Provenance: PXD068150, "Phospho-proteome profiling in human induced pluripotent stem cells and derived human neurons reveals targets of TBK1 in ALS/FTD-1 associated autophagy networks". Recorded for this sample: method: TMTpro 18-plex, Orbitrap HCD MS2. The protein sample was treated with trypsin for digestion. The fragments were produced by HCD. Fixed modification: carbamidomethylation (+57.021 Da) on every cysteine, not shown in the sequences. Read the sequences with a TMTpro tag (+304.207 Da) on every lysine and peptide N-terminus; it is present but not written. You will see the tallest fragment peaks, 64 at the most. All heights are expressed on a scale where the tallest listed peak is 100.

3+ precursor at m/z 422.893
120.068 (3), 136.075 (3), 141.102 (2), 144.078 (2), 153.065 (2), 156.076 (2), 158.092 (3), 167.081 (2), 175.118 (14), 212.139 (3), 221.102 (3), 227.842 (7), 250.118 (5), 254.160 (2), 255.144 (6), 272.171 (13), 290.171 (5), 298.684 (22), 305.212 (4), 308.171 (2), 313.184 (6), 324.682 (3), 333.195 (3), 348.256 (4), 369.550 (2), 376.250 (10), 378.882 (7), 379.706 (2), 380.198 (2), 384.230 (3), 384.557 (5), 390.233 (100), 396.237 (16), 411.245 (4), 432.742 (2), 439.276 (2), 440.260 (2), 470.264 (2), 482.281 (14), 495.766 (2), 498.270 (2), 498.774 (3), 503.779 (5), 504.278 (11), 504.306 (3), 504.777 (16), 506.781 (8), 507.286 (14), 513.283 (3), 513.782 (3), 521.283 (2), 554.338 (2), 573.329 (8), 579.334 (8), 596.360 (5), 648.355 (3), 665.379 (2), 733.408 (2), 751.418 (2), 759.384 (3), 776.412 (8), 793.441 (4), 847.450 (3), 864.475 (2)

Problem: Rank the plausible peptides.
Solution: AQS[+79.9663]PARPR (0.99)

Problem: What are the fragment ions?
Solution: 390.233: parent-H3PO4(3+) | 298.684: y5(2+) | 175.118: y1 | 482.281: y4-NH3 | 272.171: y2 | 376.250: b1 | 573.329: b3-H3PO4 | 579.334: y5-NH3 | 255.144: y2-NH3 | 596.360: y5 | 290.171: y5-NH3(2+) | 793.441: y7-H3PO4 | 411.245: y3-NH3 | 305.212: cleaved tag | 348.256: a1 | 504.306: b2 | 333.195: y6-H3PO4(2+) | 158.092: y1-NH3 | 665.379: y6-H3PO4 | 254.160: y2-H2O